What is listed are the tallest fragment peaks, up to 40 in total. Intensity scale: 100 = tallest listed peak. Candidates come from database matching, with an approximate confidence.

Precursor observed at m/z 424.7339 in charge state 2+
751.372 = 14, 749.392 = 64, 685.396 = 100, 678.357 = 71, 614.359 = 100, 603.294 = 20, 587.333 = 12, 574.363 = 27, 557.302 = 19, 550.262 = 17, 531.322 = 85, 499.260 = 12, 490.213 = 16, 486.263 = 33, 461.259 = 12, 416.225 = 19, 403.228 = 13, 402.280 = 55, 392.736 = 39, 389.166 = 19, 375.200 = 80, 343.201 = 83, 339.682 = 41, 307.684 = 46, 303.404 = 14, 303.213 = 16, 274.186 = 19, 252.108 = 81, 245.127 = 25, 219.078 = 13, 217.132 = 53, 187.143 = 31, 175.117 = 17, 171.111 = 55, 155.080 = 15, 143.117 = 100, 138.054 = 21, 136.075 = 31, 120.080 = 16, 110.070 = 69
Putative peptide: VAM[+15.9949]EVRK (confidence 98%)
Molecular formula: C35H65N11O11S
Calculated mass: 847.4586 Da
Intensity explained: 61%
Bonds covered: 5 of 6
Organism: Flavobacterium johnsoniae
Stretches of unproven order: R6-K7
Ions assigned:
303.213: y2
402.280: y3
531.322: y4
678.357: y5
339.682: y5 2+
749.392: y6
375.200: y6 2+
171.111: b2
614.359: y5-CH4SO
307.684: y5-CH4SO 2+
685.396: y6-CH4SO
343.201: y6-CH4SO 2+
143.117: a2
392.736: prec-CH4SO 2+
416.225: prec-NH3 2+

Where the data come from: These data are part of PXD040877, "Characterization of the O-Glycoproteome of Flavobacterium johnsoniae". The sample analysed here came from Flavobacterium johnsoniae UW101. Conditions of this sample: strain: UW101; material: soluble fraction; extract: SDS-PAGE gel bands, trypsin digest. Digestion enzyme: trypsin. Spectra from Orbitrap Fusion Lumos.